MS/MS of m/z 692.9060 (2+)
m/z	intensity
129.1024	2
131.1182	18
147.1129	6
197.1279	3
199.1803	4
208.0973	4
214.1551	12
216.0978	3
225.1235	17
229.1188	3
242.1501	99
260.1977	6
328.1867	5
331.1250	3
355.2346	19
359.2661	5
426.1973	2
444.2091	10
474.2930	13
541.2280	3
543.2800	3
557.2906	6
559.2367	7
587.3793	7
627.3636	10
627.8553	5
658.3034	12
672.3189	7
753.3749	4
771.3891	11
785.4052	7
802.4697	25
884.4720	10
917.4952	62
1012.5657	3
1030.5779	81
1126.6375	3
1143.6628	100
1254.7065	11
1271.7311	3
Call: IQIIDSQIDVLK - confident
Modified residues: none | Chemical formula: C62H109N15O20 | Precursor mass error: +0.1 ppm | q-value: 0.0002 | Taxon: Trichoplusia ni | Stretches of unproven order: S6-Q7
Annotated peaks:
129.1024 → y1-H2O+
147.1129 → y1+
214.1551 → a2+
216.0978 → int. SQ
225.1235 → b2-NH3+
229.1188 → int. ID
242.1501 → b2+
260.1977 → y2+
328.1867 → int. IDV
331.1250 → int. DSQ
355.2346 → b3+
359.2661 → y3+
444.2091 → int. IDSQ
474.2930 → y4+
587.3793 → y5+
627.3636 → y11-H2O++
627.8553 → y11-NH3++
802.4697 → y7+
917.4952 → y8+
1012.5657 → y9-H2O+
1030.5779 → y9+
1126.6375 → y10-NH3+
1143.6628 → y10+
1254.7065 → y11-NH3+
1271.7311 → y11+

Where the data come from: Species in the dataset: Spodoptera frugiperda and Trichoplusia ni. Sample conditions: strain: High Five; material: cells; extract: tryptic peptides, high pH reversed-phase prefractionated; method: MaxQuant Andromeda peak list, HCD FTMS. Digestion was done with trypsin. These are deconvoluted peaks, so an ion of higher charge, the precursor included, can appear at its 1+ m/z.